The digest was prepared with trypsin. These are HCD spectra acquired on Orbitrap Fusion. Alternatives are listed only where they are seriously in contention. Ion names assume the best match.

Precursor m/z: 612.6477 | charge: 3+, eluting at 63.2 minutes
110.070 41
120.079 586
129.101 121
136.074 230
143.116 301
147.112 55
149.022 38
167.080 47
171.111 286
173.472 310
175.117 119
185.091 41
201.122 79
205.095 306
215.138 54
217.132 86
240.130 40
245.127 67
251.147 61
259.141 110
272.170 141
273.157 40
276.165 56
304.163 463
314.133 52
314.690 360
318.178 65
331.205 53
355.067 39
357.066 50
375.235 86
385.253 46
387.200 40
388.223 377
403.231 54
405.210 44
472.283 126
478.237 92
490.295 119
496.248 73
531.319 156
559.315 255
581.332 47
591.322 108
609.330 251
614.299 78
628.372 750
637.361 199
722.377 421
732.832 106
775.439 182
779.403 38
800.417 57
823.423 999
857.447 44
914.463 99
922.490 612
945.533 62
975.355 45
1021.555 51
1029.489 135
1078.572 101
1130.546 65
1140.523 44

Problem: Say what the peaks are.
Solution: 175.117 y1 | 276.165 y2 | 490.295 y4 | 637.361 y5 | 800.417 y6 | 857.447 y7 | 914.463 y8 | 1029.489 y9 | 1130.546 y10 | 614.299 y11++ | 251.147 b2 | 496.248 b5 | 609.330 b6 | 259.141 y2-NH3 | 472.283 y4-H2O | 478.237 b5-H2O | 591.322 b6-H2O | 581.332 a6 | 314.133 int PTD | 110.070 Imm-H | 120.079 Imm-F | 136.074 Imm-Y

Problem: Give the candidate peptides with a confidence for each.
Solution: IHGSTIPTDGGYFTLTR, 0.99

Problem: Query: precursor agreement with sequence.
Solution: Error in ppm: 0.0 (calculated m/z 612.6477).

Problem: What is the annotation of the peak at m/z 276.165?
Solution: m/z 276.165 corresponds to y2, i.e. the last 2 residues (TR), charge 1+.

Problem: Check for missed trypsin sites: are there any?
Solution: Count: 0.